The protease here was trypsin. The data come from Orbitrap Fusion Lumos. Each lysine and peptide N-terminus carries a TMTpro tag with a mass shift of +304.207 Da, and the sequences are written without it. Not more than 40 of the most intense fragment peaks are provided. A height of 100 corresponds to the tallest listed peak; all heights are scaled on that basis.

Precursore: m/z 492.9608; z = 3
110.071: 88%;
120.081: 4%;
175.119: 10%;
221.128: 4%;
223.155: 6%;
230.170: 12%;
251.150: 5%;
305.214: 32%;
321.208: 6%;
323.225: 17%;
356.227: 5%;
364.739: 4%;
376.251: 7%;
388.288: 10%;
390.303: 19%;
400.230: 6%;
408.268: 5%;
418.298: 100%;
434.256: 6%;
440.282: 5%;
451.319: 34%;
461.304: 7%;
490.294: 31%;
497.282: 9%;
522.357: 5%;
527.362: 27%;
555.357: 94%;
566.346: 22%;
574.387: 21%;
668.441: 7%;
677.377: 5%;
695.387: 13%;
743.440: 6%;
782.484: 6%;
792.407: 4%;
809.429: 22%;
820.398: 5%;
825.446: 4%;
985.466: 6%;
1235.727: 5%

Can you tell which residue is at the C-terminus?
K = lysine.

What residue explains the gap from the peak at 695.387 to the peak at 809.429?
Observed 114.042, residue mass 114.043, matched to asparagine (N).

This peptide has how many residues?
7 residues long.

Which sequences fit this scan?
IHINEDK
Confidence: confident, 99%
Other contenders: none found

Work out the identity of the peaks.
110.071: imm(H), 223.155: internal-HI-CO, 251.150: internal-HI, 305.214: intact tag, 390.303: a(1), 418.298: b(1), 451.319: y(1), 527.362: a(2), 555.357: b(2), 566.346: y(2), 668.441: b(3), 677.377: y(3)-H2O, 695.387: y(3), 782.484: b(4), 792.407: y(4)-NH3, 809.429: y(4)

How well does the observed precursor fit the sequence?
That is an error of +0.8 ppm, since the calculated m/z is 492.9604.

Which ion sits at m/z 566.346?
m/z 566.346: y(2), the last 2 residues (DK), charge 1+.

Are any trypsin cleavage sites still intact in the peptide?
Missed sites: 0.